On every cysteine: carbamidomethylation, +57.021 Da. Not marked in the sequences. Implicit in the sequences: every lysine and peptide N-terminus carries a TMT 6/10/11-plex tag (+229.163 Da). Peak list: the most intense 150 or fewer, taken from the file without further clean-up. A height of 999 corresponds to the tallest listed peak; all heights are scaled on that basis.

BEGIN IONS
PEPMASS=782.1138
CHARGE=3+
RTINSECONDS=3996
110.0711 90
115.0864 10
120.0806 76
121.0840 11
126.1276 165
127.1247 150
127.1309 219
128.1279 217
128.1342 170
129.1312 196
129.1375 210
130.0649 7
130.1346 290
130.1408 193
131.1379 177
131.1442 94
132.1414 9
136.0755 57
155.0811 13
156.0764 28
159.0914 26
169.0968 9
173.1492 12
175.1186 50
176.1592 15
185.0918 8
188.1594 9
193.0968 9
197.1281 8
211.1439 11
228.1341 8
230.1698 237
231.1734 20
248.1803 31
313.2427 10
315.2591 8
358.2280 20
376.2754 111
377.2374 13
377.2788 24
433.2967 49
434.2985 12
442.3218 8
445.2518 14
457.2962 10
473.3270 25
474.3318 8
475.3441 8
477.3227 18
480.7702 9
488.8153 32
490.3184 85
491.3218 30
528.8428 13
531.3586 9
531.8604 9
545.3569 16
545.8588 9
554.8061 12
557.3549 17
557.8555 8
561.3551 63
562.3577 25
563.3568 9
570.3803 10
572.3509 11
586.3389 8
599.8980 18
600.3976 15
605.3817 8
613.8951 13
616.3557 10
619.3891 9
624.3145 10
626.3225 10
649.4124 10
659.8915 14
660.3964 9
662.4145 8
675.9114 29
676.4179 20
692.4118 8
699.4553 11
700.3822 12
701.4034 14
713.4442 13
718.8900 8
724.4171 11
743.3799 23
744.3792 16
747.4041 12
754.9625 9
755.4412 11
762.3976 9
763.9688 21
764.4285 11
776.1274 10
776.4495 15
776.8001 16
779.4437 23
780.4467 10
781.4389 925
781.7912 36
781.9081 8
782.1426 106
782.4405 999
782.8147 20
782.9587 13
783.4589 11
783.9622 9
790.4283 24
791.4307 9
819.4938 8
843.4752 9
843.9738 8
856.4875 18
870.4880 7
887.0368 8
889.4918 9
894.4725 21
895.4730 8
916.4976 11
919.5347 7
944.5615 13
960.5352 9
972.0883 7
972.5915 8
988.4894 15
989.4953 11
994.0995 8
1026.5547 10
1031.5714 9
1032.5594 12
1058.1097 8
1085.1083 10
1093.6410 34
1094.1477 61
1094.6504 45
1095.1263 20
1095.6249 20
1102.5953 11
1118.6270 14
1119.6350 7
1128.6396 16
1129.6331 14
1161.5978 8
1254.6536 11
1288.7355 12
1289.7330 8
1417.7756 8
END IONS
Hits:
#1 LQDFKLDFGNFQGK: good, 90%
PTMs: only the fixed ones | Chemical formula: C101[13C]12H173N22[15N]3O28 | Calculated monoisotopic mass: 2343.3196 Da | Mass error: +0.0 ppm | Backbone bonds with an ion: 5 of 13 | Source protein: Gamma-glutamylcyclotransferase (Ggct, Q9D7X8) | Taxon: Mus musculus | Neutral mass: 2343.320 Da
Peak labels: 120.0806 Imm-F; 121.0840 Imm-F M+1; 126.1276 reporter; 127.1247 reporter; 127.1309 reporter; 128.1279 reporter; 128.1342 reporter; 129.1312 reporter; 129.1375 reporter; 130.1346 reporter; 130.1408 reporter; 131.1379 reporter; 131.1442 reporter; 132.1414 reporter M+1; 230.1698 whole tag; 231.1734 whole tag M+1; 315.2591 a1; 376.2754 y1; 377.2788 y1 M+1; 433.2967 y2; 434.2985 y2 M+1; 561.3551 y3; 562.3577 y3 M+1; 563.3568 y3 M+2; 586.3389 b3; 659.8915 b7++; 660.3964 b7++ M+1; 724.4171 b8-H2O++; 1026.5547 y7

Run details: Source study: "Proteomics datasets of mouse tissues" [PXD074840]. The sample was taken from Mus musculus. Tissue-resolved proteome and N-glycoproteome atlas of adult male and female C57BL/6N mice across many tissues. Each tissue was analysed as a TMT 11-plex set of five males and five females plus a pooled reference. Sample details: strain: C57BL/6N; sex: male and female mixed in TMT set. The peptides result from digestion with trypsin. MS2 spectra: HCD, acquired on Orbitrap Exploris 240.